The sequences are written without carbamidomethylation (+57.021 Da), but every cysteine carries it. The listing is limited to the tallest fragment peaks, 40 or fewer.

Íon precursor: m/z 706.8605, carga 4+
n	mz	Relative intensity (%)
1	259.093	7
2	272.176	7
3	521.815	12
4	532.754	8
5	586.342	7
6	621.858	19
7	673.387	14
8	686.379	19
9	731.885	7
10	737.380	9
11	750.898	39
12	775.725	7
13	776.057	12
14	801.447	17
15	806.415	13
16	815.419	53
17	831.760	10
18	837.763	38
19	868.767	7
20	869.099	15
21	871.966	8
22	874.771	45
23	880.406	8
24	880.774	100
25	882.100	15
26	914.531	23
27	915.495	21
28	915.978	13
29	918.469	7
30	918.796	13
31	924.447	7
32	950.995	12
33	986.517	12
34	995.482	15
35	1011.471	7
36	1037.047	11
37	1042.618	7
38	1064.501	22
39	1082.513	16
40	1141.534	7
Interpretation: ALESVDHTAASIEEEAEKIQANELVK 99%
PTMs: none | Monoisotopic mass: 2823.4138 Da | Error: -0.3 ppm | Matched intensity: 79% | Protein's organism: Myxococcus xanthus | Neutral mass: 2823.413 Da | Cleavage: one end was not made by the enzyme | Residues the ladder does not order: S4-V5, A21-K26
Ions assigned:
* 259.093 = internal EE
* 521.815 = y9²⁺
* 532.754 = b11-H2O²⁺
* 586.342 = y10²⁺
* 621.858 = y11²⁺
* 673.387 = y6
* 686.379 = y12²⁺
* 737.380 = y20³⁺
* 750.898 = y13²⁺
* 775.725 = y21³⁺
* 776.057 = y21³⁺ M+1
* 801.447 = y7
* 806.415 = y14-H2O²⁺
* 815.419 = y14²⁺
* 837.763 = y23³⁺
* 871.966 = y15²⁺
* 880.774 = y24³⁺
* 914.531 = y8
* 915.495 = y16²⁺
* 918.469 = y25³⁺
* 918.796 = y25³⁺ M+1
* 924.447 = b9
* 950.995 = y17²⁺
* 986.517 = y18²⁺
* 995.482 = b10
* 1037.047 = y19²⁺
* 1042.618 = y9
* 1064.501 = b11-H2O
* 1082.513 = b11

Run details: The specimen is from Myxococcus xanthus DK 1622. Proteins were subjected to digestion with trypsin. Setup: Orbitrap Exploris 480, HCD.